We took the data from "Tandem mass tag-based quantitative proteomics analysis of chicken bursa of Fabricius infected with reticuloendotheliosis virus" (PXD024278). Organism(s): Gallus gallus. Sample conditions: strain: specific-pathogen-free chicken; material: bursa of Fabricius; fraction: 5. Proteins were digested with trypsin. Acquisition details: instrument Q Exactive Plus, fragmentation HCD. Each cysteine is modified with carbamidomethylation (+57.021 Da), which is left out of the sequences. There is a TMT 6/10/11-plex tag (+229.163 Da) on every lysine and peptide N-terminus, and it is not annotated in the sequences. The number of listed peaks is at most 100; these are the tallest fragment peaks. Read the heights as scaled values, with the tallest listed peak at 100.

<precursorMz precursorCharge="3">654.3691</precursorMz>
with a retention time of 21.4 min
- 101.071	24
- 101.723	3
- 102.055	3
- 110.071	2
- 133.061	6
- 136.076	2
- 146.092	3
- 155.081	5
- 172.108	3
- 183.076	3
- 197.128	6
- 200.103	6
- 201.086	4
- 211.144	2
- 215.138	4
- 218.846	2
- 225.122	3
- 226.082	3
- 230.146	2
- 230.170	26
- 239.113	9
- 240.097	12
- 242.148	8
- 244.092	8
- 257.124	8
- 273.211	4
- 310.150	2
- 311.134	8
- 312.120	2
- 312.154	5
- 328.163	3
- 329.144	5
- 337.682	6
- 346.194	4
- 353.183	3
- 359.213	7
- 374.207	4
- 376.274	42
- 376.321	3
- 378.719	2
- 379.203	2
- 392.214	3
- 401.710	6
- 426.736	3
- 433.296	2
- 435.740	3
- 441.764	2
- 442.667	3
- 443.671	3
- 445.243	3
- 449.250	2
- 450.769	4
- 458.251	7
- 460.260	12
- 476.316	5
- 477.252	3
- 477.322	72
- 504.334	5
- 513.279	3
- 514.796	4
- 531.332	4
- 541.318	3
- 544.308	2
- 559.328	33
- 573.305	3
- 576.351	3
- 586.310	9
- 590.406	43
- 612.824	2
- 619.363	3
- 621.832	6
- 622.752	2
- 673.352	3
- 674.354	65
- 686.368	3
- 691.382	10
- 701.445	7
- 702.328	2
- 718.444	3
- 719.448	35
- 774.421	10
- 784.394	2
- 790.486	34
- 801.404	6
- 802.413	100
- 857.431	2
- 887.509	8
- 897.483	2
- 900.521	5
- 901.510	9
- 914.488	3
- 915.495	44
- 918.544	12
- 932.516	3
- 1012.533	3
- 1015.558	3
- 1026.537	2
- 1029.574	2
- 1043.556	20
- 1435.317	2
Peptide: ETVDQLQQAEITK
Probability correct: 0.99
Chemical formula: C79[13C]8H147N19[15N]2O29
Monoisotopic mass: 1960.0883 Da
Bonds covered: 12 of 12
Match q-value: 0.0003
Neutral mass: 1960.085 Da
Order not fixed by the main ion series: none
Annotation:
101.07 → Imm-Q
102.06 → Imm-E
172.11 → QA-CO internal
183.08 → AE-H2O internal
197.13 → IT-H2O internal
200.10 → QA internal
201.09 → AE internal
215.14 → IT internal
230.17 → intact tag
242.15 → QL internal
244.09 → DQ internal
257.12 → QQ internal
311.13 → QAE-H2O internal
328.16 → QQA internal
329.14 → QAE internal
359.21 → b1
376.27 → y1
450.77 → y6-H2O 2+
460.26 → b2
477.32 → y2
514.80 → y7-H2O 2+
531.33 → a3
541.32 → b3-H2O
559.33 → b3
590.41 → y3
674.35 → b4
701.45 → y4-H2O
719.45 → y4
774.42 → a5
790.49 → y5
802.41 → b5
897.48 → b6-H2O
901.51 → y6-NH3
915.50 → b6
918.54 → y6
1015.56 → a7
1026.54 → b7-NH3
1029.57 → y7-NH3
1043.56 → b7